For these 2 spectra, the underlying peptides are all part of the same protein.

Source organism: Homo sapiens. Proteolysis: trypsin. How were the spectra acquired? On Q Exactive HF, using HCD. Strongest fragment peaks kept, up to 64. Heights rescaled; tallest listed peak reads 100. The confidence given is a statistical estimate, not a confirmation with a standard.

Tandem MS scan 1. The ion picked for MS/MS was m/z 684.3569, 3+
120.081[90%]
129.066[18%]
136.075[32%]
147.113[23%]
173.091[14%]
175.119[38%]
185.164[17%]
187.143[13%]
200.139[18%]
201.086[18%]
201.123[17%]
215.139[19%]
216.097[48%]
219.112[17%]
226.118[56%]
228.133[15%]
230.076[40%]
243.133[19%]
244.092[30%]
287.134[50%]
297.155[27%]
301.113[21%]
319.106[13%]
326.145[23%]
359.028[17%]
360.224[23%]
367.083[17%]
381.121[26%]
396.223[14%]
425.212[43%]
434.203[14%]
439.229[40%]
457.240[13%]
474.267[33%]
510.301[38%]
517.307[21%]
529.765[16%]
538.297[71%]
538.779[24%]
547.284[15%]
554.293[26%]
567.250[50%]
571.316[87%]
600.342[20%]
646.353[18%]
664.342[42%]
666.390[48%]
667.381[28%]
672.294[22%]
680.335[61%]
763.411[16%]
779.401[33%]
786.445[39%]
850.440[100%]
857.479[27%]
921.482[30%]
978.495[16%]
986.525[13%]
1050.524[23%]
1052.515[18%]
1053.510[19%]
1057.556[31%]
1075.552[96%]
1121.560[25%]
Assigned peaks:
m/z 175.119: y_1
m/z 567.250: y_4
m/z 680.335: y_5
m/z 779.401: y_6
m/z 850.440: y_7
m/z 978.495: y_8
m/z 1075.552: y_9
m/z 216.097: b_2
m/z 287.134: b_3
m/z 434.203: b_4
m/z 547.284: b_5
m/z 646.353: b_6
m/z 529.765: y_9-NH3++
m/z 297.155: int(APQ)
m/z 396.223: int(PQAV)
m/z 120.081: immonium F
m/z 136.075: immonium Y
Best hit: TNAFLVATSAPQAVLYNDR [0.99]
Likely co-fragmented peptide: NDATAQAFLAEASVM(+15.99)TQLR, charge 3, m/z 685.00; its peaks: b_2 230.076, b_3 301.113, y_4 517.307, y_5 664.342, b_7 672.294, y_6 763.411, y_8 921.482, y_9 1050.524, y_10 1121.560

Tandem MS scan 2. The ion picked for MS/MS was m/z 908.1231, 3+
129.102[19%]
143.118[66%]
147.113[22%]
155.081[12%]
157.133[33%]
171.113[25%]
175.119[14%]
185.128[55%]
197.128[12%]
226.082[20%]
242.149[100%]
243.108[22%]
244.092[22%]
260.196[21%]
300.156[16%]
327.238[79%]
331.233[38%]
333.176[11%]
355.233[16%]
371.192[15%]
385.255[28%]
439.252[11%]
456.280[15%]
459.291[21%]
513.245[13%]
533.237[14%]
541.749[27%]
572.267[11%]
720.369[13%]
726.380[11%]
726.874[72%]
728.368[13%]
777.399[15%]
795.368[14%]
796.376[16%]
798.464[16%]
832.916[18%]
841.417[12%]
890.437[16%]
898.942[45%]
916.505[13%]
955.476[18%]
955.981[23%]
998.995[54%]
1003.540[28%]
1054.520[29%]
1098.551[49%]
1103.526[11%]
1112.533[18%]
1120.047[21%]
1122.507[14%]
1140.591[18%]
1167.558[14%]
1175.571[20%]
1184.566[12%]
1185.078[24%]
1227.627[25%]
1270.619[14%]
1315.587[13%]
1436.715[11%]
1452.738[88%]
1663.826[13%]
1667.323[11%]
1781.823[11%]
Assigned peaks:
m/z 147.113: y_1
m/z 260.196: y_2
m/z 331.233: y_3
m/z 459.291: y_4
m/z 916.505: y_8
m/z 1003.540: y_9
m/z 1140.591: y_10
m/z 1227.627: y_11
m/z 1452.738: y_13
m/z 726.874: y_13++
m/z 777.399: y_14++
m/z 841.417: y_15++
m/z 898.942: y_16++
m/z 955.476: y_17++
m/z 998.995: y_18++
m/z 1120.047: y_20++
m/z 1184.566: y_21++
m/z 185.128: b_2
m/z 242.149: b_3
m/z 355.233: b_4
m/z 726.380: b_7
m/z 1270.619: b_12
m/z 129.102: y_1-H2O
m/z 1663.826: y_15-H2O
m/z 832.916: y_15-NH3++
m/z 890.437: y_16-NH3++
m/z 1054.520: y_19-NH3++
m/z 1175.571: y_21-H2O++
m/z 796.376: b_8-NH3
m/z 157.133: a_2
m/z 327.238: a_4
m/z 143.118: int(GI-CO)
m/z 171.113: int(GI)
m/z 226.082: int(EN-H2O)
m/z 243.108: int(NQ)
m/z 244.092: int(EN)
m/z 300.156: int(GIE)
m/z 371.192: int(EQI)
m/z 955.981: y_17++ M+1
m/z 1185.078: y_21++ M+1
Best hit: LAGIENQSLDQTPQSHSSEQIQAIK [0.99]

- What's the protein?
  cGMP-inhibited 3',5'-cyclic phosphodiesterase 3A (PDE3A, Q14432).

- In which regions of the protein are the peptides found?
  TNAFLVATSAPQAVLYNDR (844-862), LAGIENQSLDQTPQSHSSEQIQAIK (1096-1120).

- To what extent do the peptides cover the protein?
  4% coverage, from 44 of 1141 residues.